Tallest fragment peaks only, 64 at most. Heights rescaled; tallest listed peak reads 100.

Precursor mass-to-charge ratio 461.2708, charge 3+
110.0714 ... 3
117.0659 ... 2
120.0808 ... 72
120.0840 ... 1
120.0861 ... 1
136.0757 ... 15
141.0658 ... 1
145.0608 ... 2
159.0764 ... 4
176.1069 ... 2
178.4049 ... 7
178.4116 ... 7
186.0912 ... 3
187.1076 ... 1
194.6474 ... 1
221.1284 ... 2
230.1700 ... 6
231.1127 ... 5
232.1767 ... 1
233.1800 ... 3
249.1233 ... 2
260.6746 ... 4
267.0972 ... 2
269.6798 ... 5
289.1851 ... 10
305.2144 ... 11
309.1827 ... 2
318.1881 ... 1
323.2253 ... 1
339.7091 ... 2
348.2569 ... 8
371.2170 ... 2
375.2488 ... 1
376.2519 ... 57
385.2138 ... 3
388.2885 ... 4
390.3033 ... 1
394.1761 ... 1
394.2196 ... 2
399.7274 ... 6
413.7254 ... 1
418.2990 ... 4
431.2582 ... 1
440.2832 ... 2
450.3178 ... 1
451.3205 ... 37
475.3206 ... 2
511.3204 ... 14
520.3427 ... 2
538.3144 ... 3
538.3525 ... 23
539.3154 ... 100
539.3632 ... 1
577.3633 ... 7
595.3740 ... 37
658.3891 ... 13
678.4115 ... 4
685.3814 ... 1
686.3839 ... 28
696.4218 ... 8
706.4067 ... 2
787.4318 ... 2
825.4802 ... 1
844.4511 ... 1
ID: (+304.21)-AYFTGSK(+304.21)
Estimated confidence: 0.99
Also possible: none
Chemical formula: C52[13C]14H102N10[15N]4O17 | Precursor error: +0.5 ppm | Explained intensity: 85% | Taxon: Homo sapiens | Measured neutral mass: 1380.791 Da | Cleavage: one end was not made by the enzyme | Order taken from the database: none
Assignments:
| m/z | ion |
|---|---|
| 539.3154 | b2+ |
| 120.0808 | imm. F |
| 376.2519 | b1+ |
| 595.3740 | y3+ |
| 451.3205 | y1+ |
| 686.3839 | b3+ |
| 538.3525 | y2+ |
| 136.0757 | imm. Y |
| 511.3204 | a2+ |
| 658.3891 | a3+ |
| 305.2144 | intact tag |
| 289.1851 | y3-H2O++ |
| 696.4218 | y4+ |
| 348.2569 | a1+ |
| 577.3633 | y3-H2O+ |
| 231.1127 | internal FT-H2O |
| 269.6798 | y2++ |
| 678.4115 | y4-H2O+ |
| 159.0764 | internal TG |
| 260.6746 | y2-H2O++ |
| 787.4318 | b4+ |
| 221.1284 | internal FT-CO |
| 520.3427 | y2-H2O+ |
| 339.7091 | y4-H2O++ |
| 249.1233 | internal FT |
| 117.0659 | internal GS-CO |
| 145.0608 | internal GS |
| 844.4511 | b5+ |
| 141.0658 | internal TG-H2O |
| 825.4802 | y5-H2O+ |

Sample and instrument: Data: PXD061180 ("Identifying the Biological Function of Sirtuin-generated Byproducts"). Taxon: Homo sapiens. Conditions of this sample: strain: HCT116; material: cell lysate; extract: soluble fraction after 48-58 °C heat gradient; multiplexed treatments: water control, O-acetyl-ADP-ribose, ADP-ribose, nicotinamide, NAD, AMP (1 mM each). Protease for the digest: trypsin. Peptides were fragmented with HCD and the spectra were recorded on Orbitrap Fusion Lumos.